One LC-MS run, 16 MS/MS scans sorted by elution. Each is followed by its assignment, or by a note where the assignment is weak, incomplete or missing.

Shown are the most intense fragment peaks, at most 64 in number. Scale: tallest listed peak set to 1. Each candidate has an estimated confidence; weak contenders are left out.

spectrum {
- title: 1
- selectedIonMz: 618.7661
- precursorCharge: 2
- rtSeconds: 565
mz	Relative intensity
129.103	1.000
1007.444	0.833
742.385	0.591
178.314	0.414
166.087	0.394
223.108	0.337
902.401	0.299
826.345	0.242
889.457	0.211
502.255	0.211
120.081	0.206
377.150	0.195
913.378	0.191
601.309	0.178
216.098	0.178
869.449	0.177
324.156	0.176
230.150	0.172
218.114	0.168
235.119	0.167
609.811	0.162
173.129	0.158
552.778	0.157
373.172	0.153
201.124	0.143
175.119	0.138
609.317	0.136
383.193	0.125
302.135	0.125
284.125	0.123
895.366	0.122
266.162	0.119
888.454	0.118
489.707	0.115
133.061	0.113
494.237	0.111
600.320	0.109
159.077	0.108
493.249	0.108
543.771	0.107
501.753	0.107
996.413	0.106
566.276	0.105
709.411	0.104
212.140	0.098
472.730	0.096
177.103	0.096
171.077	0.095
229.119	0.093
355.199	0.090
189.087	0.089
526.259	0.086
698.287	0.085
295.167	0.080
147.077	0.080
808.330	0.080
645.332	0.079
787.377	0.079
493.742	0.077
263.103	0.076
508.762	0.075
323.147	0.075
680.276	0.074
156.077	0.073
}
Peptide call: GQHGSGSSQSTGF 98%
Species: Homo sapiens
Fragment matches:
y1 166.087
y2 223.108
b9 826.345
imm F 120.081
b10 913.378
y3 324.156
b10-H2O 895.366
b11-H2O 996.413
b8 698.287
b9-H2O 808.330
b3 323.147
b8-H2O 680.276

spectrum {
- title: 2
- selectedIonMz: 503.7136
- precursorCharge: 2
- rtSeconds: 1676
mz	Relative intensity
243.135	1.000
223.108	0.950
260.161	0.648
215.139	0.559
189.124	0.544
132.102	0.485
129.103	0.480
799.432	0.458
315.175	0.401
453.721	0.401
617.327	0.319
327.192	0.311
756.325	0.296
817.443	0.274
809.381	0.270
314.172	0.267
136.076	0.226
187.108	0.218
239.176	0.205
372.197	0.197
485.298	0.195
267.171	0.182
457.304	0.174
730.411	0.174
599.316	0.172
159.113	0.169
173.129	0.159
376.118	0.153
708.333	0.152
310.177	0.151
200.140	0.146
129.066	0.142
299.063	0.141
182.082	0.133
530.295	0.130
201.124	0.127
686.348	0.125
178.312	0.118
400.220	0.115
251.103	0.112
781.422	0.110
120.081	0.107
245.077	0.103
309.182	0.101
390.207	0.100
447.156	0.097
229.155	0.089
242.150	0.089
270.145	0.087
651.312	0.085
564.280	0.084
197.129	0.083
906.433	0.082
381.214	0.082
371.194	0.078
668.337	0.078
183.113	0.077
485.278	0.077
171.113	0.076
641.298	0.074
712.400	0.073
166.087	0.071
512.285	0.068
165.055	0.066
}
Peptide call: SYDEMAKY 90%
Species: Homo sapiens
Fragment matches:
a2 223.108
y6 756.325
imm Y 136.076
y2 310.177
y1 182.082
b2 251.103
y3 381.214
y5 641.298

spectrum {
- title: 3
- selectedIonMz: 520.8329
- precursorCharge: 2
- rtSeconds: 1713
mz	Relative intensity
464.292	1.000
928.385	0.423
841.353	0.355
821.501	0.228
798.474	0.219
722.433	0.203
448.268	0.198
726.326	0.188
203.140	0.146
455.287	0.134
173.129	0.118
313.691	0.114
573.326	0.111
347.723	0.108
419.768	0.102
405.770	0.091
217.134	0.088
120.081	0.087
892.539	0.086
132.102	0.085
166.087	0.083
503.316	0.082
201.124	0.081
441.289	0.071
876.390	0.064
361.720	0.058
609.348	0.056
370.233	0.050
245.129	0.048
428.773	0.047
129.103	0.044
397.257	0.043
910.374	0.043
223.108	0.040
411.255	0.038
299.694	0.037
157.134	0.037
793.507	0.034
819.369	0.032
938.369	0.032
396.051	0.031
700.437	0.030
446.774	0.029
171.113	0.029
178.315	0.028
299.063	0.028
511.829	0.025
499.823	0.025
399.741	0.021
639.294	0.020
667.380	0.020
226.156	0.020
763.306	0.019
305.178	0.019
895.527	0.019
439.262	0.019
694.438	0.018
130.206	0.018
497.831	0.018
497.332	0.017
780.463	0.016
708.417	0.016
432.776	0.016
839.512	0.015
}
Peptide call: AIRREIVAL 98%
Species: Homo sapiens
Fragment matches:
b7-NH3 821.501
b6-NH3 722.433
y2 203.140
b8++ 455.287
b5++ 313.691
b7++ 419.768
b8-NH3 892.539
y1 132.102
b6-NH3++ 361.720
b5-NH3 609.348
b6++ 370.233
y7++ 428.773
b7-NH3++ 411.255
a2 157.134
y6 700.437
b8-NH3++ 446.774
prec-H2O++ 511.829
b5-NH3++ 305.178
b4 497.332
y7-NH3 839.512

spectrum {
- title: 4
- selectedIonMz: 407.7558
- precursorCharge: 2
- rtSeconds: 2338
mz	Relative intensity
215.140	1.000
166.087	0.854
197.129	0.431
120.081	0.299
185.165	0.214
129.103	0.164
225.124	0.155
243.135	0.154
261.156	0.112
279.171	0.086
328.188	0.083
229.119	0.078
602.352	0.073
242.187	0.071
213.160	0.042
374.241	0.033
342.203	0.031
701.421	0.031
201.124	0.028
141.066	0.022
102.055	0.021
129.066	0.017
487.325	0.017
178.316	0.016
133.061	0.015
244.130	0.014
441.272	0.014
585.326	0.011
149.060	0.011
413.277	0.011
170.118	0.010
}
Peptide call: IVDLLKN 90%
Fragment matches:
a2 185.165
y2 261.156
b3 328.188
y5 602.352
b2 213.160
y3 374.241
y6 701.421
y4 487.325
y1 133.061
y2-NH3 244.130
b4 441.272
y5-NH3 585.326
a4 413.277

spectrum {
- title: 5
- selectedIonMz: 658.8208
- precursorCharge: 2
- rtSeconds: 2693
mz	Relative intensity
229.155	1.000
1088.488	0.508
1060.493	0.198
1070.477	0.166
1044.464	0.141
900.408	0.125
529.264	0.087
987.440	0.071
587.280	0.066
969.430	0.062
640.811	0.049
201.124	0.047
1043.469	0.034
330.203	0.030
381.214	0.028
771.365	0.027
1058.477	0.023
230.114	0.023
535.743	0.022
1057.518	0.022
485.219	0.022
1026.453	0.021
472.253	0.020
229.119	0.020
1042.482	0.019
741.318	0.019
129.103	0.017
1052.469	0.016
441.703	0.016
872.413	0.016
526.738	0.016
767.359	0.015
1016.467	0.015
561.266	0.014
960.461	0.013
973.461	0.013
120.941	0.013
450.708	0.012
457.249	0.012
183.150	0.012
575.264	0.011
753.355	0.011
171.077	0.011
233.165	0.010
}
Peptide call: DLSRDPSESTPL 99%
Species: Homo sapiens
Fragment matches:
y2 229.155
b10 1088.488
a10 1060.493
b10-H2O 1070.477
b8 900.408
b9 987.440
b5 587.280
b9-H2O 969.430
a2 201.124
y3 330.203
b7 771.365
b10-H2O++ 535.743
b9-H2O++ 485.219
b4 472.253
b2 229.119
b8-H2O++ 441.703
a8 872.413
b8++ 450.708
b7-H2O 753.355

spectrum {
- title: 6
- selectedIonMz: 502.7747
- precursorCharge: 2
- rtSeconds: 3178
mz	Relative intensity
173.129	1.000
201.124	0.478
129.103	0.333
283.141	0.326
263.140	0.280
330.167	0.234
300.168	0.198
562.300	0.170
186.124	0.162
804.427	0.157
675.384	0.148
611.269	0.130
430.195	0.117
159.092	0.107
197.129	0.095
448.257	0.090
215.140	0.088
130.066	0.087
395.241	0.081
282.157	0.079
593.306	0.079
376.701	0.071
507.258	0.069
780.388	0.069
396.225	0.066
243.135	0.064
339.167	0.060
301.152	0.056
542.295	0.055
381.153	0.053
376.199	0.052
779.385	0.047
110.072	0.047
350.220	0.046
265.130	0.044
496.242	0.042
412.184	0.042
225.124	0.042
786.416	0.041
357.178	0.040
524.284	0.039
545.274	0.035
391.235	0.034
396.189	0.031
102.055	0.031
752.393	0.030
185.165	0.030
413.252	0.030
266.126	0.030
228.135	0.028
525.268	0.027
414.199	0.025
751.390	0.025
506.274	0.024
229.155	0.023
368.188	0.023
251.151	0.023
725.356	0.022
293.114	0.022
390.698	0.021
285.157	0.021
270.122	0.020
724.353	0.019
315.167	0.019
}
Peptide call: SLEINGKPF 99%
Species: Homo sapiens
Fragment matches:
a2 173.129
b2 201.124
y2 263.140
b3 330.167
internal-NGK 300.168
y5 562.300
internal-GK 186.124
y7 804.427
y6 675.384
y4 448.257
internal-LE-CO 215.140
internal-LE 243.135
internal-EIN-H2O 339.167
internal-LE-H2O 225.124
y7-H2O 786.416
internal-EIN 357.178
y5-NH3 545.274
y3 391.235
imm E 102.055
internal-INGK 413.252
internal-IN 228.135
internal-EING 414.199
internal-ING 285.157

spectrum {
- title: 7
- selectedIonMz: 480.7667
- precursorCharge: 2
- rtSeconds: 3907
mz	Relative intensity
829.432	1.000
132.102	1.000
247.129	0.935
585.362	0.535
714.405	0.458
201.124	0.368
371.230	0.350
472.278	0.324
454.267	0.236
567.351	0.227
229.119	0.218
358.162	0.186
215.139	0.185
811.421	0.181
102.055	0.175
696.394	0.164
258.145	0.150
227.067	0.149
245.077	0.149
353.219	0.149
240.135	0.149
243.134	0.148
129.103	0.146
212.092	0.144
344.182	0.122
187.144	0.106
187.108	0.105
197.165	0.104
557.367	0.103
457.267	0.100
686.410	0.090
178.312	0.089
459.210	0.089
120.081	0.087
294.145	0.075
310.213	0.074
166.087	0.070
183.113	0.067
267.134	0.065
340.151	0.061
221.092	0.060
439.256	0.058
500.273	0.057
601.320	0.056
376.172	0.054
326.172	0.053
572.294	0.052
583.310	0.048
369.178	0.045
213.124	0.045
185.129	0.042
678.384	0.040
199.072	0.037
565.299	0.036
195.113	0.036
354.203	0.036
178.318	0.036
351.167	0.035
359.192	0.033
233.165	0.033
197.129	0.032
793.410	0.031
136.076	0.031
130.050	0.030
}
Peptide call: KELTLEDL 95%
Species: Homo sapiens
Fragment matches:
b7 829.432
y1 132.102
y2 247.129
b5 585.362
b6 714.405
b3 371.230
b4 472.278
b4-H2O 454.267
b5-H2O 567.351
y2-H2O 229.119
y3-H2O 358.162
internal-LT 215.139
b7-H2O 811.421
imm E 102.055
b6-H2O 696.394
b2 258.145
internal-ED-H2O 227.067
internal-ED 245.077
b3-H2O 353.219
b2-H2O 240.135
internal-EL 243.134
internal-ELT 344.182
internal-LT-CO 187.144
a5 557.367
internal-ELTL 457.267
a6 686.410
internal-TLED 459.210
y3 376.172
internal-ELT-H2O 326.172
y5-H2O 572.294
b3-NH3 354.203
internal-LT-H2O 197.129

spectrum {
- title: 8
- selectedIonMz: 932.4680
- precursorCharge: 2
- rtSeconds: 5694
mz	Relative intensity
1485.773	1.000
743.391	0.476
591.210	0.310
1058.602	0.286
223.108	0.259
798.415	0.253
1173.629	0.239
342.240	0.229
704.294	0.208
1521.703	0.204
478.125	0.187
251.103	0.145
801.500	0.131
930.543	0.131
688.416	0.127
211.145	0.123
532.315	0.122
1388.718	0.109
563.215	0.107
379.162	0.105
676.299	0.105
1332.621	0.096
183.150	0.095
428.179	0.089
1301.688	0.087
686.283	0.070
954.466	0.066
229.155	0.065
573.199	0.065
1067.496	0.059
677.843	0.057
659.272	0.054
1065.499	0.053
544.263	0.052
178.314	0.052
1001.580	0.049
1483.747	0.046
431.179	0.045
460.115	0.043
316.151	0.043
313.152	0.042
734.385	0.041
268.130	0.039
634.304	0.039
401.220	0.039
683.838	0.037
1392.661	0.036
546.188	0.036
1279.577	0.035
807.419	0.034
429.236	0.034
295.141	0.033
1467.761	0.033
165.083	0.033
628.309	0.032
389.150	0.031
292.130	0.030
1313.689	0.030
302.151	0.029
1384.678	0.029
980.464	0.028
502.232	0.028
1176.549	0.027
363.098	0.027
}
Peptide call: SYQPSQDGAELRPGFVL 99%
Species: Homo sapiens
Fragment matches:
y14 1485.773
y14++ 743.391
y10 1058.602
a2 223.108
y15-H2O++ 798.415
y11 1173.629
b2 251.103
y7 801.500
y8 930.543
y6 688.416
y5 532.315
y13 1388.718
b3 379.162
b12 1332.621
internal-PSQD 428.179
y12 1301.688
y9 1001.580
internal-QPS 313.152
y14-H2O++ 734.385
internal-PGFV 401.220
y15++ 807.419
internal-QPS-H2O 295.141
y14-H2O 1467.761
internal-YQ 292.130
internal-PGF 302.151

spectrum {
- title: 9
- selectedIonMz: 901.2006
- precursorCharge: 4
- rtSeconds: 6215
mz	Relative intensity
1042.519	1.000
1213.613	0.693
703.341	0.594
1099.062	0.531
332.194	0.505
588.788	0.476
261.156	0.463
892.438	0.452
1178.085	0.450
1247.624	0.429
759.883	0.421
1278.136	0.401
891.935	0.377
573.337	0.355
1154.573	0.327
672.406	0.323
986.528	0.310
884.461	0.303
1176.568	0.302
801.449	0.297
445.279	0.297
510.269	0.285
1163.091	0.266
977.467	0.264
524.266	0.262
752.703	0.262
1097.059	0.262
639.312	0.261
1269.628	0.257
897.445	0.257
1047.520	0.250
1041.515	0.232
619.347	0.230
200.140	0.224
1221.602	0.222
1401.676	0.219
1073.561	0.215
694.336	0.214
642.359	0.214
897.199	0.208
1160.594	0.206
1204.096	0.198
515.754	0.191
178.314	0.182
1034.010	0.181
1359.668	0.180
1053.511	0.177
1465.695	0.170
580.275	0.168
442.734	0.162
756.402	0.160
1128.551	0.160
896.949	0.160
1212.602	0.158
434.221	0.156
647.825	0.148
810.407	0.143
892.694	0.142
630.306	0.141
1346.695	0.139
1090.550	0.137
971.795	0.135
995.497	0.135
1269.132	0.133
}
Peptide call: unidentified

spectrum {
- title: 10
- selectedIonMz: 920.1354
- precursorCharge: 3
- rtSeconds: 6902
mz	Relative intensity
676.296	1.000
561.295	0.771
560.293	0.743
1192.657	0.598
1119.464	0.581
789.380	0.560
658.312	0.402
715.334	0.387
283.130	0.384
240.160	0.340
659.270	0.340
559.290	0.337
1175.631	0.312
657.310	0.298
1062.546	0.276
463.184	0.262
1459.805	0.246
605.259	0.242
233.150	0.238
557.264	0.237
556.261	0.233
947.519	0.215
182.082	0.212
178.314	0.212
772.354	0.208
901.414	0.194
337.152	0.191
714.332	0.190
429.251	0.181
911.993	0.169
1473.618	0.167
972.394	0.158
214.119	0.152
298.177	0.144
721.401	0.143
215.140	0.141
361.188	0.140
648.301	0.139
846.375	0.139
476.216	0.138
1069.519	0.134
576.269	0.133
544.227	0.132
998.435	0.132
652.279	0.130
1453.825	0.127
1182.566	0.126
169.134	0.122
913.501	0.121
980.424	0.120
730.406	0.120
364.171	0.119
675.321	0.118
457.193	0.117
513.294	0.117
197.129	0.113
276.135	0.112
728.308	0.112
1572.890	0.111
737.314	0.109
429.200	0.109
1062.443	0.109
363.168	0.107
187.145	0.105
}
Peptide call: not identified

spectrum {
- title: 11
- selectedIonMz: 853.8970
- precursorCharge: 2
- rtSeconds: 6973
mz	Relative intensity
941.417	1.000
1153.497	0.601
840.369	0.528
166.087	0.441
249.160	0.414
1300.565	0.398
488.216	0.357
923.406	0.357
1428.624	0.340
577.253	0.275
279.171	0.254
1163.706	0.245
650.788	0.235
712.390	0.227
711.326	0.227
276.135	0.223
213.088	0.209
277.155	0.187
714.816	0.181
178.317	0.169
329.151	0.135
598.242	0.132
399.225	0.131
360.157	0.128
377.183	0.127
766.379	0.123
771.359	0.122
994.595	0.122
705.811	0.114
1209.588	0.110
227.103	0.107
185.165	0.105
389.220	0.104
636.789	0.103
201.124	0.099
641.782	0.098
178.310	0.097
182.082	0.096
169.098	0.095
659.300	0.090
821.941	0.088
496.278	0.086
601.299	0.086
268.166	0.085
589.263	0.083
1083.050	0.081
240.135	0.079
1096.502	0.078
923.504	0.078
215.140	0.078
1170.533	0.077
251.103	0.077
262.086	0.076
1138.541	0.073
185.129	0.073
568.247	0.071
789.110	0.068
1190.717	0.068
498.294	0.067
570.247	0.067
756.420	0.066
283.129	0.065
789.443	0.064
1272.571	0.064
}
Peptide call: TC(cam)QAHLETPDFQLF 99%
Species: Homo sapiens
Fragment matches:
b8 941.417
b10 1153.497
b7 840.369
y1 166.087
b11 1300.565
internal-PDFQ 488.216
b8-H2O 923.406
b12 1428.624
b10++ 577.253
y2 279.171
b11++ 650.788
b6 711.326
internal-FQ 276.135
internal-PD 213.088
b12++ 714.816
b5 598.242
internal-PDF 360.157
y6 766.379
b13++ 771.359
b12-H2O++ 705.811
y3-H2O 389.220
b11-H2O++ 641.782
internal-PDFQL 601.299
b2 262.086
b10-H2O++ 568.247
a5 570.247
a11 1272.571

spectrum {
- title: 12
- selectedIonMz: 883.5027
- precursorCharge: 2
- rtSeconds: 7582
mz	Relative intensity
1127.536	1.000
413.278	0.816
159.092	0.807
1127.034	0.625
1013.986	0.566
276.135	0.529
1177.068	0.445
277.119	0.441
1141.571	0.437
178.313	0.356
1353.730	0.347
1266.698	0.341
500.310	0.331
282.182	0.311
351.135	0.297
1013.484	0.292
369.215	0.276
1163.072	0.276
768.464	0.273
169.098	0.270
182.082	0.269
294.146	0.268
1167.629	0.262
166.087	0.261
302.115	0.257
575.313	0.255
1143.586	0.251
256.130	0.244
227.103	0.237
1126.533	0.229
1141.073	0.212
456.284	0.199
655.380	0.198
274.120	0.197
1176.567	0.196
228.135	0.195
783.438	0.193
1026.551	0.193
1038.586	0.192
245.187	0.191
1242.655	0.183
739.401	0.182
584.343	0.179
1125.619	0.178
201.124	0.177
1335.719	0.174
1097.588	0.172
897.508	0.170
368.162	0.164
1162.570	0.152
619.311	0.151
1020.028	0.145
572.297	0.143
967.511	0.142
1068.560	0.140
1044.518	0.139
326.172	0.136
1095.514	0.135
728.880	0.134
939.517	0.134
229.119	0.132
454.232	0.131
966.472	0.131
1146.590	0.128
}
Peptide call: IDPEKGDIVTVVSPALL 99%
Species: Homo sapiens
Fragment matches:
y4 413.278
b13 1353.730
b12 1266.698
y5 500.310
internal-PAL 282.182
internal-SPAL 369.215
b11 1167.629
b11-H2O++ 575.313
internal-SPA 256.130
y2 245.187
a2 201.124
b13-H2O 1335.719
b9 967.511
b10 1068.560
b3 326.172
a9 939.517
b2 229.119

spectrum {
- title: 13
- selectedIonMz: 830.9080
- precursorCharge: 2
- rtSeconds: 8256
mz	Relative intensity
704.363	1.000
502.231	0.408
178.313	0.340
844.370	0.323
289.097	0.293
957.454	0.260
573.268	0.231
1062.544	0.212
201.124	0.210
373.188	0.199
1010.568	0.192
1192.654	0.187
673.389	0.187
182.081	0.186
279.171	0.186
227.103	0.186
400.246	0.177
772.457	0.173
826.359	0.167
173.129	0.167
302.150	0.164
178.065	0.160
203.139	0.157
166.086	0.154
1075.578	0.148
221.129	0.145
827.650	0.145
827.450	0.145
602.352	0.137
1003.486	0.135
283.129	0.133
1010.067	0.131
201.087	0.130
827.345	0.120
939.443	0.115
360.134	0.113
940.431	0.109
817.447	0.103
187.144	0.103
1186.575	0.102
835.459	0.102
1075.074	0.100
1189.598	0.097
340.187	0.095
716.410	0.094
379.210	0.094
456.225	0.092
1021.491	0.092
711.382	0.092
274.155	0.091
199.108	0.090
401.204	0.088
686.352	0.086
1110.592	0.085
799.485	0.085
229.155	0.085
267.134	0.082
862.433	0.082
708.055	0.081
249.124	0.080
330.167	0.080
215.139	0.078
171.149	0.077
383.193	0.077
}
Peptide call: SLEAEENALPGFAEAL 90%
Species: Homo sapiens
Fragment matches:
y7 704.363
internal-PGFAE 502.231
b8 844.370
b9 957.454
internal-PGFAEA 573.268
b2 201.124
internal-PGFA 373.188
b8-H2O 826.359
a2 173.129
internal-PGF 302.150
y2 203.139
b8-NH3 827.345
b9-H2O 939.443
b9-NH3 940.431
y8 817.447
b4 401.204
y7-H2O 686.352
b3 330.167
b4-H2O 383.193

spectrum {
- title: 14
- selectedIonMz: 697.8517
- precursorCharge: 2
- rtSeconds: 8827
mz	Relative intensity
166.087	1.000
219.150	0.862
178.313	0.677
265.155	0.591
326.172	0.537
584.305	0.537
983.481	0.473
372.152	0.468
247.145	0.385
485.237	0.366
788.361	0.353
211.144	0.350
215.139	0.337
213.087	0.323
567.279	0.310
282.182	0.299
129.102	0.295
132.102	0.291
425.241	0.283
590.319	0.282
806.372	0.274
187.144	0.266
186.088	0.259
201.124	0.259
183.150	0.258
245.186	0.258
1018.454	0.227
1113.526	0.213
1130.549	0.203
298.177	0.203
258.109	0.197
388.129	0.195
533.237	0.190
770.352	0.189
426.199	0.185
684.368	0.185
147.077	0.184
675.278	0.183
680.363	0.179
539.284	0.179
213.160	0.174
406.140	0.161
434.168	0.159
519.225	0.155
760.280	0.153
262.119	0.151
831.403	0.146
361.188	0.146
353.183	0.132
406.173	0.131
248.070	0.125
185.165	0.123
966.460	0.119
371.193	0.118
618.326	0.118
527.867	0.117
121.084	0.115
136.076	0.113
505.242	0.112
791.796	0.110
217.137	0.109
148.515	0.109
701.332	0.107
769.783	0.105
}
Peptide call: NAGEIVIGDGGFVF 99%
Species: Homo sapiens
Fragment matches:
y1 166.087
y2 265.155
b6 584.305
b11 983.481
b4 372.152
y2-H2O 247.145
b5 485.237
b6-NH3 567.279
b2 186.088
b12-NH3 1113.526
b12 1130.549
internal-AGE 258.109
b7-NH3 680.363
internal-GGF 262.119
internal-GGFV 361.188
b11-NH3 966.460
internal-AGEI 371.193

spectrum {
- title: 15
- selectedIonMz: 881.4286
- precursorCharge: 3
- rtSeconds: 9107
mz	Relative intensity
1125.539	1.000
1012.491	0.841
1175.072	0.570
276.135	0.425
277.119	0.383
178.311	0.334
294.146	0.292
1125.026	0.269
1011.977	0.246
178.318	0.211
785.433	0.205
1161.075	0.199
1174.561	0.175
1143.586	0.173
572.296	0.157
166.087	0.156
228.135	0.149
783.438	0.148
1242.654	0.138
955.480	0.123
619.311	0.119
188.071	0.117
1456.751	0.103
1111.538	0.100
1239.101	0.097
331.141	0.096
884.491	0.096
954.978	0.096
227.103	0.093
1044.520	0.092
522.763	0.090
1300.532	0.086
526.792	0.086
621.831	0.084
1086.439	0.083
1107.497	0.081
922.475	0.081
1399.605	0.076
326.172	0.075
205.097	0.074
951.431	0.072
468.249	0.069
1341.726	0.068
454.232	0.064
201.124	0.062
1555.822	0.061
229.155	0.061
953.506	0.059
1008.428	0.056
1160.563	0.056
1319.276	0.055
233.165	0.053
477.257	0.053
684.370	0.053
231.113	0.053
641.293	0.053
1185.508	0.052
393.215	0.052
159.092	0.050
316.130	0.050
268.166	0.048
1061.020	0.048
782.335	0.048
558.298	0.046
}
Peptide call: none found

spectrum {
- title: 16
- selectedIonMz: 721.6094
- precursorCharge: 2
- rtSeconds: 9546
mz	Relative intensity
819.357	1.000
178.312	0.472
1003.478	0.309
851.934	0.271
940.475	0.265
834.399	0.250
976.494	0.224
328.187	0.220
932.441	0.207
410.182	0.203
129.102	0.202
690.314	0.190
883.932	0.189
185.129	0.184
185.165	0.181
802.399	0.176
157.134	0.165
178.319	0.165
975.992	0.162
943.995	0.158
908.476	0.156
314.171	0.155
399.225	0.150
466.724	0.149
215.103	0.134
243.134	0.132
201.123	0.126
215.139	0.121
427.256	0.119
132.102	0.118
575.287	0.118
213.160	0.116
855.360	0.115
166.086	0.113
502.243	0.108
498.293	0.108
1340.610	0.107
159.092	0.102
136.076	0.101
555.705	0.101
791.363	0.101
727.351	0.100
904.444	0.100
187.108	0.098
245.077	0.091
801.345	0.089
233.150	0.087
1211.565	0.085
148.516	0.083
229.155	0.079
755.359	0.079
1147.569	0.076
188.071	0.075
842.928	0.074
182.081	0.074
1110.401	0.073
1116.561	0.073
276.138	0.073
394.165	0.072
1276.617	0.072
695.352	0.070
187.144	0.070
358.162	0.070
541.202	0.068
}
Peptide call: unidentified

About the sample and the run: This one is from Homo sapiens. Sample conditions: method: Orbitrap Fusion Lumos, chymotrypsin digest, EThcD. Protein cleavage by chymotrypsin. Ions fragmented via HCD.